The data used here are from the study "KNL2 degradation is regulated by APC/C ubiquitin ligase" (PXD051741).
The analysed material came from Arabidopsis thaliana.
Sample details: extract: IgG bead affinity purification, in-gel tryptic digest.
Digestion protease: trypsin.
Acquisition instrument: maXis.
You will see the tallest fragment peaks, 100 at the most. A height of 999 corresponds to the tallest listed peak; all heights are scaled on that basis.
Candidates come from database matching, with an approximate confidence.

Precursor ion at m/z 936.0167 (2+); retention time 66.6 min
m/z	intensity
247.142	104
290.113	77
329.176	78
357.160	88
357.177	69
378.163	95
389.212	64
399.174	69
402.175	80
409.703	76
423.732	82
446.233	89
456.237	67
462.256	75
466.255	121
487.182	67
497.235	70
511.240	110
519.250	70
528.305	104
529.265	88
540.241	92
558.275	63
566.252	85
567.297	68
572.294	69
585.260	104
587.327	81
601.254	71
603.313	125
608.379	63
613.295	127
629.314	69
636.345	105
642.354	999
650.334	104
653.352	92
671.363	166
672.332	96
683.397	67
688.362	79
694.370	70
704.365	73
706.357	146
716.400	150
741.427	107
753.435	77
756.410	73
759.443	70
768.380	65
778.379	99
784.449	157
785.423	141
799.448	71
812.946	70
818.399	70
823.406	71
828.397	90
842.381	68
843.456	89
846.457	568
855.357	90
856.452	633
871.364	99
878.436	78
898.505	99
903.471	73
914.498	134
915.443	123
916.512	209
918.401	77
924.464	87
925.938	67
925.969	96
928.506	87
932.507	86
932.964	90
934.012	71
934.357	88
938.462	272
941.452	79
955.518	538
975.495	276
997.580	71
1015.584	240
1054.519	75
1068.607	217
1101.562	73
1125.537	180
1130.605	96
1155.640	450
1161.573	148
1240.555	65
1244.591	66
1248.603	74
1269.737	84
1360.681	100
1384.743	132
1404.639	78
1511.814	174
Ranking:
  VFIQDLSLVDVPVGDVR | near certain
Modifications: none
Molecular formula: C85H139N21O26
Precursor mass error: -0.6 ppm
Share of listed intensity explained: 38%
Bond coverage: 11 of 16
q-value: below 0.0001
Observed mass: 1870.019 Da
Order not shown by the fragments: V1-F2, Q4-D5, P12-V13, D15-R17
Matched peaks:
642.354	y(6)
856.452	y(8)
955.518	y(9)
1155.640	y(11)
1015.584	b(9)
1068.607	y(10)
916.512	b(8)
1511.814	y(14)
716.400	b(6)
785.423	b(7)-H2O
603.313	b(5)
741.427	y(7)
247.142	b(2)
898.505	b(8)-H2O
1130.605	b(10)
446.233	y(4)
756.410	y(14)²⁺
997.580	b(9)-H2O
812.946	y(15)²⁺
357.177	internal IQD
389.212	y(3)